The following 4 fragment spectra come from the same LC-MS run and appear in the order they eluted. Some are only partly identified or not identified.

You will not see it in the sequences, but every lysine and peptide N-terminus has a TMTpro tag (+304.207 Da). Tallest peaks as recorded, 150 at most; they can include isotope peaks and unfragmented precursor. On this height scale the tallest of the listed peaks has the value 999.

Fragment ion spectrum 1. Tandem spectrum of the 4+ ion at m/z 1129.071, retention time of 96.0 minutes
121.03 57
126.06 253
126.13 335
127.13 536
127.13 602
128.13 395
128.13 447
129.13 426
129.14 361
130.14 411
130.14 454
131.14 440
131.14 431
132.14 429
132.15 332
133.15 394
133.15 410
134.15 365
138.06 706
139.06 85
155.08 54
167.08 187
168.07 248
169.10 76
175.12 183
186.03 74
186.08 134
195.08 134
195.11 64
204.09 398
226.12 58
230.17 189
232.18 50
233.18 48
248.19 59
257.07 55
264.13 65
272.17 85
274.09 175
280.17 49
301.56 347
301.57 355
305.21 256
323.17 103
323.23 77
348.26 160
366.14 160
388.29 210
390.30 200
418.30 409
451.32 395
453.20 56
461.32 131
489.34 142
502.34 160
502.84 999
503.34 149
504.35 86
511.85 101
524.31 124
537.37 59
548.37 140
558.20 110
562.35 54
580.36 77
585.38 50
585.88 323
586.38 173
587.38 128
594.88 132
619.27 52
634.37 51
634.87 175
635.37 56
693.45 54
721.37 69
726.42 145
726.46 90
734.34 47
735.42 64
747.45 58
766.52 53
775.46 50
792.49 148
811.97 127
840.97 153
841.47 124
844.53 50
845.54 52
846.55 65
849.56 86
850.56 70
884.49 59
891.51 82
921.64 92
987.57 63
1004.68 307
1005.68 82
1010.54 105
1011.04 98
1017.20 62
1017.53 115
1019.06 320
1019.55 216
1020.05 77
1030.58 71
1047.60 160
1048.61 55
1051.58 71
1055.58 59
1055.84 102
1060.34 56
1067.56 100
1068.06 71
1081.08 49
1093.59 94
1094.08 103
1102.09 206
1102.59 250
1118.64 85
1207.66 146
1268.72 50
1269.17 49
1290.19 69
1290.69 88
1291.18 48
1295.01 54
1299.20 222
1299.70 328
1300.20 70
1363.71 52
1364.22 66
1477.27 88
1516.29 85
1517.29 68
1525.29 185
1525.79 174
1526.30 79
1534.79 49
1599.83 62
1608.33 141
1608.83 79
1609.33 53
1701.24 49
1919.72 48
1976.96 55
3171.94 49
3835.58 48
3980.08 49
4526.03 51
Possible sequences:
* IAKT[Phospho]PS[Phospho]PPEEPSPLPS[Phospho]PTASPNHTLAPASPAPVRPR (probable)
* IAKT[Phospho]PS[Phospho]PPEEPS[Phospho]PLPSPTASPNHTLAPASPAPVRPR (unlikely)
Fragment annotation for the leading candidate:
| m/z | ion |
|---|---|
| 502.84 | b4-H3PO4++ |
| 127.13 | tag reporter |
| 127.13 | tag reporter |
| 130.14 | tag reporter |
| 128.13 | tag reporter |
| 131.14 | tag reporter |
| 131.14 | tag reporter |
| 132.14 | tag reporter |
| 129.13 | tag reporter |
| 130.14 | tag reporter |
| 133.15 | tag reporter |
| 418.30 | b1 |
| 128.13 | tag reporter |
| 133.15 | tag reporter |
| 134.15 | tag reporter |
| 129.14 | tag reporter |
| 126.13 | tag reporter |
| 132.15 | tag reporter |
| 1299.70 | y26-H3PO4++ isotope |
| 1019.06 | y20++ |
| 1004.68 | b4-H3PO4 |
| 305.21 | cleaved tag |
| 1102.59 | y22-H3PO4++ isotope |
| 1299.20 | y26-H3PO4++ |
| 1019.55 | y20++ isotope |
| 1102.09 | y22-H3PO4++ |
| 390.30 | a1 |
| 1525.29 | y30-H3PO4++ |
| 175.12 | y1 |
| 634.87 | b6-H3PO4++ |
| 1525.79 | y30-H3PO4++ isotope |
| 1047.60 | y10 |
| 840.97 | y16++ |
| 503.34 | b4-H3PO4++ isotope |
| 792.49 | y7 |
| 489.34 | b2 |
| 461.32 | b3++ |
| 524.31 | y10++ |
| 841.47 | y16++ isotope |
| 1010.54 | y20-NH3++ |
| 1011.04 | y20-NH3++ isotope |
| 921.64 | b3 |
| 1118.64 | y11 |
| 272.17 | y2 |
| 1005.68 | b4-H3PO4 isotope |
| 1526.30 | y30-H3PO4++ 2nd isotope |
| 1020.05 | y20++ 2nd isotope |
| 1030.58 | y10-NH3 |
| 1300.20 | y26-H3PO4++ 2nd isotope |
| 1364.22 | y27-H3PO4++ isotope |
| 735.42 | y14++ |
| 884.49 | y17++ |
| 635.37 | b6-H3PO4++ isotope |
| 453.20 | internal PPEE |
| 1048.61 | y10 isotope |
| 1363.71 | y27-H3PO4++ |
| 775.46 | y7-NH3 |
| 1268.72 | b6-H3PO4 |

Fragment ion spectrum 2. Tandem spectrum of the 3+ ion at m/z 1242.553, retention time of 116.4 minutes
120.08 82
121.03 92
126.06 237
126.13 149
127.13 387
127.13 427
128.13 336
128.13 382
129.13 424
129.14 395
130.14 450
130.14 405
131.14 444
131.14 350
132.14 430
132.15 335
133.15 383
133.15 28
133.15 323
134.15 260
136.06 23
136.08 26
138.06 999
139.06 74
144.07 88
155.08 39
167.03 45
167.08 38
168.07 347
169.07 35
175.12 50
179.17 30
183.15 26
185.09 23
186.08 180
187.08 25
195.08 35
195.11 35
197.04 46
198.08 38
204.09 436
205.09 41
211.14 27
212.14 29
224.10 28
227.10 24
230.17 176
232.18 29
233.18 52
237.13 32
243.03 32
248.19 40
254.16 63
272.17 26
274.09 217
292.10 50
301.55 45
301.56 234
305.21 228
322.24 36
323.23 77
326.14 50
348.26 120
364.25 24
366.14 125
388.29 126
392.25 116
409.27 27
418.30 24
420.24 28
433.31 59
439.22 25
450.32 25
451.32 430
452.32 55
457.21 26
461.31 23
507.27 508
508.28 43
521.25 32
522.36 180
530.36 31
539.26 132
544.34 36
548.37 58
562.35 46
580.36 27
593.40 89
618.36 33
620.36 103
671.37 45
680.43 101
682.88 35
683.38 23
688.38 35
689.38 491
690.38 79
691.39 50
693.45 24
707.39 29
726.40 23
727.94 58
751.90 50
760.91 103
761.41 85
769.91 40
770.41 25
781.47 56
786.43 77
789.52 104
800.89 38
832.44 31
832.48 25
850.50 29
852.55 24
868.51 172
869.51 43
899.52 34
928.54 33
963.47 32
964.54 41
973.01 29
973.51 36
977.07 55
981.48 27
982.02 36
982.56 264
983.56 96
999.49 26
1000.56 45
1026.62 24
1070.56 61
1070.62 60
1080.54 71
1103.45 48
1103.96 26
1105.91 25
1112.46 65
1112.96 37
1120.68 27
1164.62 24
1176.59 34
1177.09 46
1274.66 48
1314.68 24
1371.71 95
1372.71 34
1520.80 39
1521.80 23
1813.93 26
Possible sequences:
* SDISPLT[Phospho]PRES[Phospho]S[Phospho]PLYS[Phospho]PGFSDSTSAAK (possible)
* SDIS[Phospho]PLT[Phospho]PRES[Phospho]S[Phospho]PLYSPGFSDSTSAAK (unlikely)
* SDISPLT[Phospho]PRESS[Phospho]PLY[Phospho]S[Phospho]PGFSDSTSAAK (unlikely)
* SDIS[Phospho]PLTPRES[Phospho]S[Phospho]PLY[Phospho]SPGFSDSTSAAK (unlikely)
From protein: Microtubule-associated protein 1B (Map1b, P14873)
Fragment annotation for the leading candidate:
| m/z | ion |
|---|---|
| 507.27 | b2 |
| 689.38 | b4-H2O |
| 130.14 | tag reporter |
| 131.14 | tag reporter |
| 132.14 | tag reporter |
| 451.32 | y1 |
| 127.13 | tag reporter |
| 129.13 | tag reporter |
| 130.14 | tag reporter |
| 129.14 | tag reporter |
| 127.13 | tag reporter |
| 133.15 | tag reporter |
| 128.13 | tag reporter |
| 131.14 | tag reporter |
| 128.13 | tag reporter |
| 132.15 | tag reporter |
| 133.15 | tag reporter |
| 134.15 | tag reporter |
| 305.21 | cleaved tag |
| 522.36 | y2 |
| 868.51 | y6 |
| 126.13 | tag reporter |
| 392.25 | b1 |
| 620.36 | b3 |
| 680.43 | y4 |
| 1371.71 | y11 |
| 593.40 | y3 |
| 120.08 | Imm-F |
| 690.38 | b4-H2O isotope |
| 786.43 | b5-H2O |
| 1080.54 | b7-H2O |
| 1070.56 | y8 |
| 433.31 | y1-H2O |
| 781.47 | y5 |
| 452.32 | y1 isotope |
| 691.39 | b4-H2O 2nd isotope |
| 1274.66 | y10 |
| 1000.56 | b7-H3PO4 |
| 508.28 | b2 isotope |
| 869.51 | y6 isotope |
| 899.52 | b6-H2O |
| 1372.71 | y11 isotope |
| 850.50 | y6-H2O |
| 707.39 | b4 |
| 133.15 | tag reporter |
| 136.08 | Imm-Y |
| 1813.93 | y15-H3PO4 |
| 364.25 | a1 |

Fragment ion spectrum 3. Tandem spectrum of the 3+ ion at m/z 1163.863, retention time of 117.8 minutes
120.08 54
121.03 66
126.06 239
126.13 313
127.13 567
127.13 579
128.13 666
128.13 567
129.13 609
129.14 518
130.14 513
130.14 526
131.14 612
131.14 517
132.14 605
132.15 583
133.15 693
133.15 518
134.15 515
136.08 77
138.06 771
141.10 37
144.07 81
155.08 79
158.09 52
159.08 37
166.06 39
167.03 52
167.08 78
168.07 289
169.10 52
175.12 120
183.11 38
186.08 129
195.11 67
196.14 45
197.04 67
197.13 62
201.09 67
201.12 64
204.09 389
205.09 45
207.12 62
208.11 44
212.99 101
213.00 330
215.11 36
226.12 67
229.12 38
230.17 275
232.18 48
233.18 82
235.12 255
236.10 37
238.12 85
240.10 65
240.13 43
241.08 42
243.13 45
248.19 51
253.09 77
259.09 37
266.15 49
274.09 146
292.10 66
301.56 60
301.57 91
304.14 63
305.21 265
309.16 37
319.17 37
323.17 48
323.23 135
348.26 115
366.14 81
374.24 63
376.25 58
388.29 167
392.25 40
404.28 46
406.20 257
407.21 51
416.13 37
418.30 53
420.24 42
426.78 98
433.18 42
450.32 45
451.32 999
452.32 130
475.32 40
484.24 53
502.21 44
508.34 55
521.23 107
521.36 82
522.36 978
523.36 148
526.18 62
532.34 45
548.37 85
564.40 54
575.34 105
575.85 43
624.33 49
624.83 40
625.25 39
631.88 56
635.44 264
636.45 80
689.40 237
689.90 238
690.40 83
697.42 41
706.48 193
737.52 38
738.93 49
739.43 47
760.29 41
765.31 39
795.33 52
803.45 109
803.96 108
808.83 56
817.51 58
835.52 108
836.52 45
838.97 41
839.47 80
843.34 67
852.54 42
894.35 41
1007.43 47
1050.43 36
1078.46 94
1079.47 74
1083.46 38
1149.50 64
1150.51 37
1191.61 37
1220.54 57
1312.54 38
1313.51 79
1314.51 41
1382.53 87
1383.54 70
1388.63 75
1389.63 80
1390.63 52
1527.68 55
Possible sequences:
* KDS[Phospho]LDLDVEAASS[Phospho]PAAAALEEDDSSGR as its M+2 isotope (likely)
* KDS[Phospho]LDLDVEAAS[Phospho]SPAAAALEEDDSSGR as its M+2 isotope (unlikely)
From protein: Regulator of microtubule dynamics protein 3 (Rmdn3, Q3UJU9)
Fragment annotation for the leading candidate:
| m/z | ion |
|---|---|
| 133.15 | tag reporter |
| 128.13 | tag reporter |
| 131.14 | tag reporter |
| 129.13 | tag reporter |
| 132.14 | tag reporter |
| 132.15 | tag reporter |
| 127.13 | tag reporter |
| 127.13 | tag reporter |
| 128.13 | tag reporter |
| 130.14 | tag reporter |
| 133.15 | tag reporter |
| 129.14 | tag reporter |
| 131.14 | tag reporter |
| 134.15 | tag reporter |
| 130.14 | tag reporter |
| 126.13 | tag reporter |
| 305.21 | cleaved tag |
| 406.20 | y4 |
| 689.90 | b7-H3PO4++ isotope |
| 689.40 | b7-H3PO4++ |
| 175.12 | y1 |
| 803.45 | b9-H3PO4++ |
| 803.96 | b9-H3PO4++ isotope |
| 835.52 | b2-NH3 |
| 521.23 | y5 |
| 575.34 | b5-H3PO4++ |
| 426.78 | b2++ |
| 1078.46 | y10 |
| 690.40 | b7-H3PO4++ 2nd isotope |
| 839.47 | b10-H3PO4++ isotope |
| 1389.63 | y14 isotope |
| 1388.63 | y14 |
| 1079.47 | y10 isotope |
| 1149.50 | y11 |
| 1220.54 | y12 |
| 631.88 | b6-H3PO4++ |
| 1390.63 | y14 2nd isotope |
| 158.09 | y1-NH3 |
| 407.21 | y4 isotope |
| 624.33 | b5++ |
| 738.93 | b8-H3PO4++ |
| 1007.43 | y9 |
| 739.43 | b8-H3PO4++ isotope |
| 836.52 | b2-NH3 isotope |
| 575.85 | b5-H3PO4++ isotope |
| 852.54 | b2 |
| 894.35 | y8 |
| 838.97 | b10-H3PO4++ |
| 624.83 | b5++ isotope |
| 765.31 | y7 |
| 737.52 | b1 |
| 319.17 | y3 |
| 1150.51 | y11 isotope |
| 215.11 | y2-NH3 |

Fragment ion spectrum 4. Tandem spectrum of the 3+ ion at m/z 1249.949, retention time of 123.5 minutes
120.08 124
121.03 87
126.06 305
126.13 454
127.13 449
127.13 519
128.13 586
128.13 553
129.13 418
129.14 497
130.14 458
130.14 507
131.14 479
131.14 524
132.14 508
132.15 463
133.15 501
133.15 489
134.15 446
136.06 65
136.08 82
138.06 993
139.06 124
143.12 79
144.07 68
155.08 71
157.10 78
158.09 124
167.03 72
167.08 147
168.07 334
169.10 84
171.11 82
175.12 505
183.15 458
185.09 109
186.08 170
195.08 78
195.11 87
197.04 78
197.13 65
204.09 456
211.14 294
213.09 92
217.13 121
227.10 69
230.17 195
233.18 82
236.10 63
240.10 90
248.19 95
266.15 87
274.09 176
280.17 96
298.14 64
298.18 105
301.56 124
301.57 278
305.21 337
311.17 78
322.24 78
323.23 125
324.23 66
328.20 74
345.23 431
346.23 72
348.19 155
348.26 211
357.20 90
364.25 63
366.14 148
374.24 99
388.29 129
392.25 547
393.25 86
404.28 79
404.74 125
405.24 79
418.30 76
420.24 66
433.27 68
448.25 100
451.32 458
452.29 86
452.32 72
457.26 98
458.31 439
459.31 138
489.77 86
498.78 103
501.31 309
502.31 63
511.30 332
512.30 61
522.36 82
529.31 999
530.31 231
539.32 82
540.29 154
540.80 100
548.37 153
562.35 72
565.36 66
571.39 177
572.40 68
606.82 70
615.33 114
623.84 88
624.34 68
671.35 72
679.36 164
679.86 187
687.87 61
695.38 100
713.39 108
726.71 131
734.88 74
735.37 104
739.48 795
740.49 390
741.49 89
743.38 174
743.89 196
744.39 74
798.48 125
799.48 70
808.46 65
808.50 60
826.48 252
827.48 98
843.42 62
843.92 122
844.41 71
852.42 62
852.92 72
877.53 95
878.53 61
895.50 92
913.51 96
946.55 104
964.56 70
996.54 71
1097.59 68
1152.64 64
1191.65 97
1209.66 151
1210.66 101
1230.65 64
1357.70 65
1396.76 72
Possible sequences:
* SHPSLSTTNQQMS[Phospho]PIIQSVGSTSSS[Phospho]PALLGIR as its M+2 isotope (unlikely)
* SHPSLSTTNQQMSPIIQSVGSTSS[Phospho]S[Phospho]PALLGIR as its M+2 isotope (unlikely)
* SHPSLSTTNQQMSPIIQSVGSTS[Phospho]SS[Phospho]PALLGIR as its M+2 isotope (unlikely)
* SHPSLSTTNQQMS[Phospho]PIIQS[Phospho]VGSTSSSPALLGIR as its M+2 isotope (unlikely)
Fragment annotation for the leading candidate:
| m/z | ion |
|---|---|
| 529.31 | b2 |
| 739.48 | y7 |
| 128.13 | tag reporter |
| 128.13 | tag reporter |
| 392.25 | b1 |
| 131.14 | tag reporter |
| 127.13 | tag reporter |
| 132.14 | tag reporter |
| 130.14 | tag reporter |
| 175.12 | y1 |
| 133.15 | tag reporter |
| 129.14 | tag reporter |
| 133.15 | tag reporter |
| 131.14 | tag reporter |
| 132.15 | tag reporter |
| 183.15 | internal PI-CO |
| 130.14 | tag reporter |
| 126.13 | tag reporter |
| 127.13 | tag reporter |
| 134.15 | tag reporter |
| 458.31 | y4 |
| 345.23 | y3 |
| 129.13 | tag reporter |
| 740.49 | y7 isotope |
| 305.21 | cleaved tag |
| 511.30 | b2-H2O |
| 501.31 | a2 |
| 211.14 | internal PI |
| 826.48 | b5 |
| 530.31 | b2 isotope |
| 743.89 | b11++ isotope |
| 679.86 | b10++ isotope |
| 571.39 | y5 |
| 743.38 | b11++ |
| 679.36 | b10++ |
| 348.19 | b4-H2O++ |
| 167.08 | internal PS-H2O |
| 459.31 | y4 isotope |
| 798.48 | a5 |
| 404.74 | b5-H2O++ |
| 158.09 | y1-NH3 |
| 843.92 | b13-H3PO4++ isotope |
| 615.33 | b9++ |
| 185.09 | internal PS |
| 713.39 | b4 |
| 298.18 | internal PSL |
| 735.37 | b11-NH3++ isotope |
| 498.78 | b7-H2O++ |
| 695.38 | b4-H2O |
| 448.25 | b6-H2O++ |
| 457.26 | b6++ |
| 827.48 | b5 isotope |
| 913.51 | b6 |
| 280.17 | internal PSL-H2O |
| 895.50 | b6-H2O |
| 357.20 | b4++ |
| 741.49 | y7 2nd isotope |
| 393.25 | b1 isotope |
| 452.29 | internal PIIQ |
| 169.10 | internal PA |
| 539.32 | internal PIIQS |
| 171.11 | internal LG |
| 143.12 | internal LG-CO |
| 405.24 | b5-H2O++ isotope |
| 157.10 | internal VG |
| 734.88 | b11-NH3++ |
| 744.39 | b11++ 2nd isotope |
| 328.20 | y3-NH3 |
| 346.23 | y3 isotope |
| 844.41 | b13-H3PO4++ 2nd isotope |
| 996.54 | b7-H2O |
| 799.48 | a5 isotope |
| 1097.59 | b8-H2O |
| 572.40 | y5 isotope |
| 324.23 | internal PII |
| 808.46 | b5-H2O |
| 1357.70 | b10 |
| 502.31 | a2 isotope |
| 364.25 | a1 |
| 843.42 | b13-H3PO4++ |
| 512.30 | b2-H2O isotope |
| 808.50 | y8-H3PO4 |

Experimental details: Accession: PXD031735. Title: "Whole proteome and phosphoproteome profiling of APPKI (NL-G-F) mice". Origin (species): Mus musculus. Enzyme used for proteolysis: trypsin. Measured on Q Exactive HF (HCD).